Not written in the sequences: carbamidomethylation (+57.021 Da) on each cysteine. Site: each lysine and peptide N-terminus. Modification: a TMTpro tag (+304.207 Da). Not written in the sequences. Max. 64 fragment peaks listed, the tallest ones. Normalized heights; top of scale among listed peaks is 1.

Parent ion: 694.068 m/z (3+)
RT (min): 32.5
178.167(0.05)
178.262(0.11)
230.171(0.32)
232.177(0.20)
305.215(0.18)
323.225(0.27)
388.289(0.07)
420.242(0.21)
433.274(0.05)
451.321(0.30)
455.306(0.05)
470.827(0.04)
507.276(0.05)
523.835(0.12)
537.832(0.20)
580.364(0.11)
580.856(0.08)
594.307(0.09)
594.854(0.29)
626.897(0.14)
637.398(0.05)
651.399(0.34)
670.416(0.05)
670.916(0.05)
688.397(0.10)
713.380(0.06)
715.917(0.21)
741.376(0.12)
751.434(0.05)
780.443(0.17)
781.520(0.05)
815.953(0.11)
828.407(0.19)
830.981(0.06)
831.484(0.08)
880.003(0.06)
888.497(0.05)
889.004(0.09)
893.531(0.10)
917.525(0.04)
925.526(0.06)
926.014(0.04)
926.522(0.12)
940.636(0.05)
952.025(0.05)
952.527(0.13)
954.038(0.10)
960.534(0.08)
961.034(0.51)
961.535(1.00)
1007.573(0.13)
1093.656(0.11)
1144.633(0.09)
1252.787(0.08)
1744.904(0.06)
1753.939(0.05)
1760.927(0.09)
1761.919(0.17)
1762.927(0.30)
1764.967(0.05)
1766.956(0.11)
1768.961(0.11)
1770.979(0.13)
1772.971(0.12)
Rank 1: DSSFSPNTGKK
Reliability: confident
Elemental formula: C73[13C]21H153N17[15N]6O28 | Calculated monoisotopic mass: 2079.1782 Da | Cleavages seen: 7 of 10 | Protein: Non-selective voltage-gated ion channel VDAC1 (Vdac1, Q60932) | Organism: Mus musculus | Neutral mass: 2079.182 Da | Stretches of unproven order: P6-T8, G9-K10
Peak annotations: y1 = 451.321, b1 = 420.242, b5 = 828.407, whole tag = 305.215, y6^2 = 626.897, b4 = 741.376, parent-NH3^3 = 688.397, b3 = 594.307, y6 = 1252.787, y10^2 M+1 = 831.484, a4 = 713.380, y10^2 = 830.981, y3 = 940.636, b2 = 507.276, y7^2 M+1 = 670.916, y7^2 = 670.416, y3^2 = 470.827

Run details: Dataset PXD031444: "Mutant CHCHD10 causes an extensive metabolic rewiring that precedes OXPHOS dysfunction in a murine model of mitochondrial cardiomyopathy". This sample is of Mus musculus origin. The sample: material: heart. Digestion was done with trypsin. The measurements used Orbitrap Fusion Lumos as the mass spectrometer and HCD for fragmentation.